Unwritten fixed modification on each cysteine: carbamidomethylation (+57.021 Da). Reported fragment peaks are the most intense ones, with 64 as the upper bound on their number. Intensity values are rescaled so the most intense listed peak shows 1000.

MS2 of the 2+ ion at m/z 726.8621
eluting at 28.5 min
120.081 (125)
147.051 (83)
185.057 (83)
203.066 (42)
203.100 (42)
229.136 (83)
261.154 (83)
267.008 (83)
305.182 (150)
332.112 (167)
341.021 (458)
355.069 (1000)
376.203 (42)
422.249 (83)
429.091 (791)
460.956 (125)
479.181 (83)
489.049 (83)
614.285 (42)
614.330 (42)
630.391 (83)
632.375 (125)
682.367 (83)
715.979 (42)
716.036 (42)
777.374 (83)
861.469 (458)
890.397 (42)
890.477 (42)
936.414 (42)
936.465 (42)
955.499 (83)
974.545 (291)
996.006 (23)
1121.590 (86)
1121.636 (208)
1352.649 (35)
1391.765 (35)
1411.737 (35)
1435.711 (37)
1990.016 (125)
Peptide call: DSEFISELVQTGK
Confidence: 90%
Competing matches: nothing close
PTMs: none
Chemical formula: C63H101N15O24
Calculated monoisotopic mass: 1451.7144 Da
Mass error: -3.3 ppm
Share of listed intensity explained: 28%
Backbone bonds with an ion: 5 of 12
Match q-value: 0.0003
Measured neutral mass: 1451.710 Da
Assignments:
305.182: y3 +TGK
861.469: y8
974.545: y9 +I
1121.636: y10 +F
203.066: b2 +DS
332.112: b3 +E
479.181: b4 +F
185.057: b2-H2O
120.081: F immonium

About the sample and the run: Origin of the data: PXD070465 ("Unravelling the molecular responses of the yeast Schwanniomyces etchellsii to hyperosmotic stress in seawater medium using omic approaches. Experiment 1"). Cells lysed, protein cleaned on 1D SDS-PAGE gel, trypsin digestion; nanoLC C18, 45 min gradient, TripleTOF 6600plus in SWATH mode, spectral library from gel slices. The peptides result from digestion with trypsin. The data come from TripleTOF 6600+.